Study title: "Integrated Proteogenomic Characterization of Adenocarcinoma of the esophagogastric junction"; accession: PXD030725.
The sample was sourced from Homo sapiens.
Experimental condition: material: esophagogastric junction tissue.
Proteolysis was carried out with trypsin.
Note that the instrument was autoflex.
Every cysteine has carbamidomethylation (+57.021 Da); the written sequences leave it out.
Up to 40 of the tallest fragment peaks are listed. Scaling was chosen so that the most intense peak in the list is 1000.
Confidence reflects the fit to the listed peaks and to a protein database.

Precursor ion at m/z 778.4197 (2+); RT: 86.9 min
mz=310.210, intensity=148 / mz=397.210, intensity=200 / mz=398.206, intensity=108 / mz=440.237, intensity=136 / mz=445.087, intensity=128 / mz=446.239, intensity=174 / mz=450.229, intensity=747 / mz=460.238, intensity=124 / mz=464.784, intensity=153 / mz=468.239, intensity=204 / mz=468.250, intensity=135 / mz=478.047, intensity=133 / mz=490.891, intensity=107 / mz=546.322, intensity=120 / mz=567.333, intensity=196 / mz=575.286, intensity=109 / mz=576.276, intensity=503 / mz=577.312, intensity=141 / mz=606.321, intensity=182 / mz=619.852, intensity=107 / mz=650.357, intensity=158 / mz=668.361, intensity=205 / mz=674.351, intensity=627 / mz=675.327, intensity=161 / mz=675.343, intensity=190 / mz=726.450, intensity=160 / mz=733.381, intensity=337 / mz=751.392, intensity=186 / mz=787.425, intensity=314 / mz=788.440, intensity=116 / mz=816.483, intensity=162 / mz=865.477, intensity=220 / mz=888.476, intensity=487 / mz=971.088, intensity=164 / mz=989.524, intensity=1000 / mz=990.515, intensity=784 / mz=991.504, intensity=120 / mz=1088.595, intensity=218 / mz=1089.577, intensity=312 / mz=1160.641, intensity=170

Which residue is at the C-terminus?
R = arginine.

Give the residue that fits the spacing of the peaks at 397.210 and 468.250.
Taking the difference yields 71.040, in agreement with alanine (A), residue mass 71.037.

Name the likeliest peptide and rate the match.
(pyro)-QVVSAVTTLVEAAER
Probability correct: 99%

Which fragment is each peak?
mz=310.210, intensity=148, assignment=? / mz=397.210, intensity=200, assignment=b4 / mz=398.206, intensity=108, assignment=? / mz=440.237, intensity=136, assignment=? / mz=445.087, intensity=128, assignment=? / mz=446.239, intensity=174, assignment=y4 / mz=450.229, intensity=747, assignment=b5-H2O / mz=460.238, intensity=124, assignment=? / mz=464.784, intensity=153, assignment=? / mz=468.239, intensity=204, assignment=? / mz=468.250, intensity=135, assignment=b5 / mz=478.047, intensity=133, assignment=? / mz=490.891, intensity=107, assignment=? / mz=546.322, intensity=120, assignment=? / mz=567.333, intensity=196, assignment=? / mz=575.286, intensity=109, assignment=y5 / mz=576.276, intensity=503, assignment=? / mz=577.312, intensity=141, assignment=? / mz=606.321, intensity=182, assignment=? / mz=619.852, intensity=107, assignment=? / mz=650.357, intensity=158, assignment=b7-H2O / mz=668.361, intensity=205, assignment=b7 / mz=674.351, intensity=627, assignment=y6 / mz=675.327, intensity=161, assignment=? / mz=675.343, intensity=190, assignment=? / mz=726.450, intensity=160, assignment=? / mz=733.381, intensity=337, assignment=? / mz=751.392, intensity=186, assignment=b8-H2O / mz=787.425, intensity=314, assignment=y7 / mz=788.440, intensity=116, assignment=? / mz=816.483, intensity=162, assignment=? / mz=865.477, intensity=220, assignment=b9-NH3 / mz=888.476, intensity=487, assignment=y8 / mz=971.088, intensity=164, assignment=? / mz=989.524, intensity=1000, assignment=y9 / mz=990.515, intensity=784, assignment=? / mz=991.504, intensity=120, assignment=? / mz=1088.595, intensity=218, assignment=y10 / mz=1089.577, intensity=312, assignment=? / mz=1160.641, intensity=170, assignment=?

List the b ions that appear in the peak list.
b4, b5 and b7.

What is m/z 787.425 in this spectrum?
m/z 787.425, ion y7, the last 7 residues (LVEAAER), charge 1+.